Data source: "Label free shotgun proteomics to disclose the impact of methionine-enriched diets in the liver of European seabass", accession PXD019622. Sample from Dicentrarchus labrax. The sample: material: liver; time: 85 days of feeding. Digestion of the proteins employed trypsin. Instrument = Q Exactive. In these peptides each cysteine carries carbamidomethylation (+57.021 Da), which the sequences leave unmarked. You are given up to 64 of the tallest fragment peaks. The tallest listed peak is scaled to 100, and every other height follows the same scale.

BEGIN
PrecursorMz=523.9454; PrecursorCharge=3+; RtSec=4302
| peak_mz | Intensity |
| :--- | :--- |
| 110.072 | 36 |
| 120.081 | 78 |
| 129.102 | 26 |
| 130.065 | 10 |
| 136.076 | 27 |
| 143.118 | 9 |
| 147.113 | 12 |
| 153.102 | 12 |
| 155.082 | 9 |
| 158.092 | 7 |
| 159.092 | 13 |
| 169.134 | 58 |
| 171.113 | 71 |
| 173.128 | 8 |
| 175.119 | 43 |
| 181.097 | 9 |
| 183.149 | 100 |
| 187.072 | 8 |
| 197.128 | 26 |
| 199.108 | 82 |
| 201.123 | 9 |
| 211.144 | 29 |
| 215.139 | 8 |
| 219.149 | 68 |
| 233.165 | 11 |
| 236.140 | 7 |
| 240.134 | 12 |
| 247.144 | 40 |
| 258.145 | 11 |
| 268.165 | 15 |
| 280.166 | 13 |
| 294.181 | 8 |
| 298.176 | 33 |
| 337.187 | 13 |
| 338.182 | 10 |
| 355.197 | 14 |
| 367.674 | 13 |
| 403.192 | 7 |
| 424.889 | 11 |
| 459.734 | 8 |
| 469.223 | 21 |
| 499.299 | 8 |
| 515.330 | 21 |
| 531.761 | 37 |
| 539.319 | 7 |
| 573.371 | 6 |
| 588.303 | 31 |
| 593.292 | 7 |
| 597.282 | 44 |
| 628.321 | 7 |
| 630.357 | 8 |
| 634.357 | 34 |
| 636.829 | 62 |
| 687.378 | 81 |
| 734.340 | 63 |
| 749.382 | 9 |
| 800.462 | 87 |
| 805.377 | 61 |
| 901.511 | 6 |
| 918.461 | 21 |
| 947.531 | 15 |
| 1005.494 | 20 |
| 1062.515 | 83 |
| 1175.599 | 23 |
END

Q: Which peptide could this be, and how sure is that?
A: TPVPLGSLAHQMYR
ID confidence: 99%
Close rivals: none in contention

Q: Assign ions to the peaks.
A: [(183.149, "int PL-CO"), (1062.515, "y9"), (199.108, "b2"), (171.113, "a2"), (734.340, "y5"), (636.829, "y11 2+"), (805.377, "y6"), (169.134, "int PV-CO"), (597.282, "y4"), (175.119, "y1"), (531.761, "y9 2+"), (110.072, "immonium H"), (634.357, "b7-H2O"), (298.176, "b3"), (588.303, "y10 2+"), (211.144, "int PL"), (136.076, "immonium Y"), (197.128, "int PV"), (1175.599, "y10"), (469.223, "y3"), (918.461, "y7"), (1005.494, "y8"), (268.165, "int PLG"), (355.197, "int PLGS"), (367.674, "y5 2+"), (280.166, "b3-H2O"), (240.134, "int LGS-H2O"), (258.145, "int LGS"), (424.889, "y11 3+"), (338.182, "y2"), (181.097, "b2-H2O"), (201.123, "int SL"), (459.734, "y7 2+"), (173.128, "int SL-CO"), (294.181, "int PVP"), (628.321, "y11-NH3 2+"), (158.092, "y1-NH3"), (403.192, "y6 2+"), (539.319, "int PLGSLA")]